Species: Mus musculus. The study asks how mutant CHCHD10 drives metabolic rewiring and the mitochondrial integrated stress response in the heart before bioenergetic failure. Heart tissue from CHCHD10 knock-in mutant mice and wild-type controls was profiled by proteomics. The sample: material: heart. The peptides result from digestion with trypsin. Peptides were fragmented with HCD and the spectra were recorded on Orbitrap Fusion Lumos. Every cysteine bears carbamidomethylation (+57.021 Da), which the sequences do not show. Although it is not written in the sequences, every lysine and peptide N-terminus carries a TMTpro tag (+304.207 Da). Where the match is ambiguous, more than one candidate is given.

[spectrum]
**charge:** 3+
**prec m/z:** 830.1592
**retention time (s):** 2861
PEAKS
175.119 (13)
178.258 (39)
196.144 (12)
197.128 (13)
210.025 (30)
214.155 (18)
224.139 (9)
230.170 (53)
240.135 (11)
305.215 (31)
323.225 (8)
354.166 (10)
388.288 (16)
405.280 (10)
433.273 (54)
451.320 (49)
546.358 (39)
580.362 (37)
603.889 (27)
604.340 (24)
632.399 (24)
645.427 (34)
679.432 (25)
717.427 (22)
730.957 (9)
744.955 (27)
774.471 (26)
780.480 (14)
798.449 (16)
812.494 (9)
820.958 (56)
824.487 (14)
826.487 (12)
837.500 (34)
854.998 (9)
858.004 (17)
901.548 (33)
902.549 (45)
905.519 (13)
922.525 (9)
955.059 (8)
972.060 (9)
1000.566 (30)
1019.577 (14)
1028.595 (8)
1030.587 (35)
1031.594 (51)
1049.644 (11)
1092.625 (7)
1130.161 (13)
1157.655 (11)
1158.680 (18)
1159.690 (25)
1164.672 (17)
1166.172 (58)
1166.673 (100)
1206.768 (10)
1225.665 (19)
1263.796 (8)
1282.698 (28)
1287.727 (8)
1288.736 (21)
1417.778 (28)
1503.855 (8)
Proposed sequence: QLVEKGPQYGTVEK (confident, 99%)
Calculated mass: 2487.4519 Da; Bonds covered: 12 of 13; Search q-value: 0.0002; Observed mass: 2487.456 Da; Stretches of unproven order: P7-Q8
Interpreted peaks: 451.32: y1; 580.36: y2; 679.43: y3; 780.48: y4; 837.50: y5; 1000.57: y6; 1225.67: y8; 1282.70: y9; 858.00: y10 2+; 922.53: y11 2+; 972.06: y12 2+; 1028.60: y13 2+; 433.27: b1; 546.36: b2; 645.43: b3; 774.47: b4; 1206.77: b5; 603.89: b5 2+; 1263.80: b6; 632.40: b6 2+; 744.96: b8 2+; 826.49: b9 2+; 855.00: b10 2+; 905.52: b11 2+; 955.06: b12 2+; 1019.58: b13 2+; 604.34: y8-H2O 2+; 405.28: a1; 824.49: parent-NH3 3+; 305.22: whole tag